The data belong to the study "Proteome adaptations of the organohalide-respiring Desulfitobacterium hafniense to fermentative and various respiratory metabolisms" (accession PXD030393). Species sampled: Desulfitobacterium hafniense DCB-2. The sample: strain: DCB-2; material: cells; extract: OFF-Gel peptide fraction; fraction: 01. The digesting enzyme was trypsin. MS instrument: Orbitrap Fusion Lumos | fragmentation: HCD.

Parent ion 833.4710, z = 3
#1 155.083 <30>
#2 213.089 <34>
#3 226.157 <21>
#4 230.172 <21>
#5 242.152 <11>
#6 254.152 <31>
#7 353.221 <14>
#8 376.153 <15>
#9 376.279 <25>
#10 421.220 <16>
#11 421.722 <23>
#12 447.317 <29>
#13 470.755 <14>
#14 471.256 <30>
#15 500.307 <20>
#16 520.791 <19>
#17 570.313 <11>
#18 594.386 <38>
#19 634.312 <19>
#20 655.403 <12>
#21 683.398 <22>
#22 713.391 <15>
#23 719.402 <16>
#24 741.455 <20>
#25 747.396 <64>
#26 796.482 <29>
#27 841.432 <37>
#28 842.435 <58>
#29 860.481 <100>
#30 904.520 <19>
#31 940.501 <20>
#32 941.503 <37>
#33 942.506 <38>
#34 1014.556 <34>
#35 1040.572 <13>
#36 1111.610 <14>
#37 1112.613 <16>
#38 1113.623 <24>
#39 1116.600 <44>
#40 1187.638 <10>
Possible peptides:
- (+229.16)-AM(+15.99)EGILPGVVVAPDYFFAK(+229.16): 99%
Calculated monoisotopic mass: 2497.3697 Da
Precursor error: +8.6 ppm
Intensity explained: 61%
Cleavages seen: 12 of 18
From protein: 3-hydroxyacyl-CoA dehydrogenase NAD-binding (Dhaf_4532, B8FWN5)
Protein's organism: Desulfitobacterium hafniense
Neutral mass: 2497.391 Da
Matched peaks: y1 (376.279) | y2 (447.317) | y3 (594.386) | y4 (741.455) | y5 (904.520) | y7 (1116.600) | y8 (1187.638) | b4 (634.312) | b5 (747.396) | b6 (860.481) | b8 (1014.556) | b9 (1113.623) | b4-64 (570.313) | b5-64 (683.398) | b6-64 (796.482) | a5 (719.402) | int. PG (155.083) | int. PD (213.089) | int. PGV (254.152) | int. PGVV (353.221) | int. PDY (376.153) | tag ion (230.172)